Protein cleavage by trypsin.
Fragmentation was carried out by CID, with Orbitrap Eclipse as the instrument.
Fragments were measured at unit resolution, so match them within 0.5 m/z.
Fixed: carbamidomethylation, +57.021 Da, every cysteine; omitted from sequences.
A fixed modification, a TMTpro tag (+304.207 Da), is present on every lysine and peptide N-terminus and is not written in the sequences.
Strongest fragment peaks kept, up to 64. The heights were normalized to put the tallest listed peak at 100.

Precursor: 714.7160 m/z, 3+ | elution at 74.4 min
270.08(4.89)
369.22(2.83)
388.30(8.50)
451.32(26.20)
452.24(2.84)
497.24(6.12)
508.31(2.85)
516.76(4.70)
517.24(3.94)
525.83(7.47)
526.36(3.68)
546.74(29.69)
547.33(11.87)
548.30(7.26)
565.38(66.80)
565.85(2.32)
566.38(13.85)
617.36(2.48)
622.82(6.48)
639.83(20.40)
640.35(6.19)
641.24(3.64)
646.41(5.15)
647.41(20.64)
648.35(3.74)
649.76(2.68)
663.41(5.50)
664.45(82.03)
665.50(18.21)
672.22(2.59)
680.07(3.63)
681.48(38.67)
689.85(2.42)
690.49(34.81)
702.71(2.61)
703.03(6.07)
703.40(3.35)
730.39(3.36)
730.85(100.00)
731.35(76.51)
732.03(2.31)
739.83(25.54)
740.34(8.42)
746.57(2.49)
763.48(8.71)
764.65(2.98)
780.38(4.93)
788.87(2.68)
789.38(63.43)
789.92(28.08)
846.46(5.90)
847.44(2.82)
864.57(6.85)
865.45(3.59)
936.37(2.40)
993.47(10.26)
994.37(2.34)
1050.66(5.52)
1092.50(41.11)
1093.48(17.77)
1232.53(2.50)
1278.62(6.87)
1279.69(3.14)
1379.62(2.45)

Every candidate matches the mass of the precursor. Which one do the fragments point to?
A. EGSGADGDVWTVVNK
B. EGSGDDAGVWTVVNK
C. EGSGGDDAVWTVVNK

Pick B, EGSGDDAGVWTVVNK.

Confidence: very high
Annotated peaks: y1 451.32, y2 565.38, y3 664.45, y4 763.48, y5 864.57, y6 1050.66, y6 2+ 525.83, b7 936.37, b8 993.47, b8 2+ 497.24, b9 1092.50, b9 2+ 546.74, b10 1278.62, b11 1379.62, b11 2+ 690.49, b12 2+ 739.83, b13 2+ 789.38, y3-H2O 646.41, y3-NH3 647.41, b4-H2O 617.36, b11-H2O 2+ 681.48, b12-H2O 2+ 730.85, b13-H2O 2+ 780.38, b10 2+ or y9 2+ 639.83, y1 M+1 452.24, y3-NH3 M+1 648.35, y3 M+1 665.50, y4 M+1 764.65, b8 M+1 994.37, b9 M+1 1093.48, b10 M+1 1279.69